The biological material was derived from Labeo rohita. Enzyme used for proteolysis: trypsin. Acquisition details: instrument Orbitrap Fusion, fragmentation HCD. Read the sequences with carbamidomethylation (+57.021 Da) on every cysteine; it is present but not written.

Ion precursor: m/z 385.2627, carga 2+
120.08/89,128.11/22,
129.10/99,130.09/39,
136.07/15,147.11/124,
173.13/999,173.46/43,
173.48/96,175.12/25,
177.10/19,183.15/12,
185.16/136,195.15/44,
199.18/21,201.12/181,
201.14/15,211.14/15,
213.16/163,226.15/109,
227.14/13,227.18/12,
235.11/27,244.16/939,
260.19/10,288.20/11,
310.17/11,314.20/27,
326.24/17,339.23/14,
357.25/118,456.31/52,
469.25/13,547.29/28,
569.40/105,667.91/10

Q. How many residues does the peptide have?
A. Residue count: 7.

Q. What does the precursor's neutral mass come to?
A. 768.511 Da, i.e. (m/z − 1.00728) × 2.

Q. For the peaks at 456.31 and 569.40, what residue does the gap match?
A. The gap amounts to 113.09; the matching residue is leucine or isoleucine (L/I) at residue mass 113.08.

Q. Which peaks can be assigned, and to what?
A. 173.13 (a2); 244.16 (y2); 201.12 (b2); 213.16 (int. LV); 185.16 (int. LV-CO); 147.11 (y1); 357.25 (y3); 226.15 (y2-H2O); 569.40 (y5); 129.10 (y1-H2O); 456.31 (y4); 130.09 (y1-NH3); 314.20 (b3); 199.18 (int. LL-CO); 326.24 (int. LLV); 211.14 (int. IP); 339.23 (y3-H2O); 227.14 (y2-NH3); 227.18 (int. LL); 183.15 (int. IP-CO)

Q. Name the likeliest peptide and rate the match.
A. SLLVIPK (high)

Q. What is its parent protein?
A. T-complex protein 1 subunit alpha (H4Q32_016116, A0ABQ8LHY2), residues 450 to 456; the same sequence is also encoded elsewhere (other genes: 1).